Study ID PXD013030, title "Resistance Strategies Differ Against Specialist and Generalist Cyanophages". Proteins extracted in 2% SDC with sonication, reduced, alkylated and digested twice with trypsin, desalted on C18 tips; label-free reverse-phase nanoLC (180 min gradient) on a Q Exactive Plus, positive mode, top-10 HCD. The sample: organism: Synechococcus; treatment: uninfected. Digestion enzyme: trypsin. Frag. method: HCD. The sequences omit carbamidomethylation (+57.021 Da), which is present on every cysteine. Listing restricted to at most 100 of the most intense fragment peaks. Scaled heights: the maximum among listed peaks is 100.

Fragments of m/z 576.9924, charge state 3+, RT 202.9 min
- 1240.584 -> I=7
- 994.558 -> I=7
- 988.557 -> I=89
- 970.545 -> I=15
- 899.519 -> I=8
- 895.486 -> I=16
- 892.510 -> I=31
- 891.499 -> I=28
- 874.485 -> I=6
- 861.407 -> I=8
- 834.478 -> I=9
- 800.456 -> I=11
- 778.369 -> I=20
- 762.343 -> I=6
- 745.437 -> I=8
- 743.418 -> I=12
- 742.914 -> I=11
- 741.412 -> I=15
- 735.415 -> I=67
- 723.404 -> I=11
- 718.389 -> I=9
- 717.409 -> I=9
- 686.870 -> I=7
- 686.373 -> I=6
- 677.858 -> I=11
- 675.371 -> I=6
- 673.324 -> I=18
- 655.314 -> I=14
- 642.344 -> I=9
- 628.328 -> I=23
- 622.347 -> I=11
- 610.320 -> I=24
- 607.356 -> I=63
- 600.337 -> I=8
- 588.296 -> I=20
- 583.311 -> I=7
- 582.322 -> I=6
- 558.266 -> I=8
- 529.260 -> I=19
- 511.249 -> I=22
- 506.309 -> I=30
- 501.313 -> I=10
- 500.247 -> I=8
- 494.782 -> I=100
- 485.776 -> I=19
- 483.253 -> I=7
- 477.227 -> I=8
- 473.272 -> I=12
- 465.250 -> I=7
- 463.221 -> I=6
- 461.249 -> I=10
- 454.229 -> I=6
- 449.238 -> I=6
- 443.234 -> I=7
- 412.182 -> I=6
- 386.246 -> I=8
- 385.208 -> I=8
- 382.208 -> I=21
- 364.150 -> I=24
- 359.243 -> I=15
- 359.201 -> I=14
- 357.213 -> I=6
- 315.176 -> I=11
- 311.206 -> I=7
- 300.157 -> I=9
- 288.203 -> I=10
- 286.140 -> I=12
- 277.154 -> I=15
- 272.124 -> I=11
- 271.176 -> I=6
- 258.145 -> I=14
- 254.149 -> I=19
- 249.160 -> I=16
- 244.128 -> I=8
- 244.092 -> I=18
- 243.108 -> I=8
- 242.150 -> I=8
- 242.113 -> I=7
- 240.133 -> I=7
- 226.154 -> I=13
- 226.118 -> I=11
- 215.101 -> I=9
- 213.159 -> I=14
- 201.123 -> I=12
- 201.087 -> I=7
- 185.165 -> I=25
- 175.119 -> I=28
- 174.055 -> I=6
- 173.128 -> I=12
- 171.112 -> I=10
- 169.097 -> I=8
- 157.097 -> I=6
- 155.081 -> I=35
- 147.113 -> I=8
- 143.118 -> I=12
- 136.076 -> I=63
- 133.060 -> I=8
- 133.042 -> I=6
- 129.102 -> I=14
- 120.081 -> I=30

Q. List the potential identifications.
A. VGSIGDVIPGVQTFALR (99%)

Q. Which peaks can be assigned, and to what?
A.
120.08 → Imm-F
129.10 → a2+
143.12 → IG-CO internal
155.08 → PG internal
157.10 → b2+
171.11 → IG internal
173.13 → SI-CO internal
175.12 → y1+
185.17 → VI-CO internal
201.12 → SI internal
213.16 → VI internal
215.10 → DV internal
226.12 → b3-H2O+
240.13 → GSI-H2O internal
244.13 → b3+
254.15 → PGV internal
258.15 → GSI internal
271.18 → y2-NH3+
272.12 → GDV internal
286.14 → IGD internal
288.20 → y2+
357.21 → b4+
359.20 → y6-H2O++
359.24 → y3+
382.21 → PGVQ internal
385.21 → IGDV internal
483.25 → PGVQT internal
485.78 → y9-H2O++
494.78 → y9++
506.31 → y4+
511.25 → b6-H2O+
529.26 → b6+
600.34 → a7+
607.36 → y5+
610.32 → b7-H2O+
628.33 → b7+
717.41 → y6-H2O+
718.39 → y6-NH3+
723.40 → b8-H2O+
735.42 → y6+
741.41 → b8+
743.42 → y14++
834.48 → y7+
874.49 → y8-NH3+
891.50 → y8+
892.51 → y8+ M+1
895.49 → b10+
970.55 → y9-H2O+
988.56 → y9+
994.56 → b11+

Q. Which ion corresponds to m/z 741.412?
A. m/z 741.412 is assigned as b8+, that is, the first 8 residues (VGSIGDVI), charge 1+.

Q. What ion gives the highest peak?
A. That peak, m/z 494.782, is y9++: the last 9 residues (PGVQTFALR), charge 2+.

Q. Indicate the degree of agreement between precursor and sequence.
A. -1.0 ppm, based on a calculated m/z of 576.9929.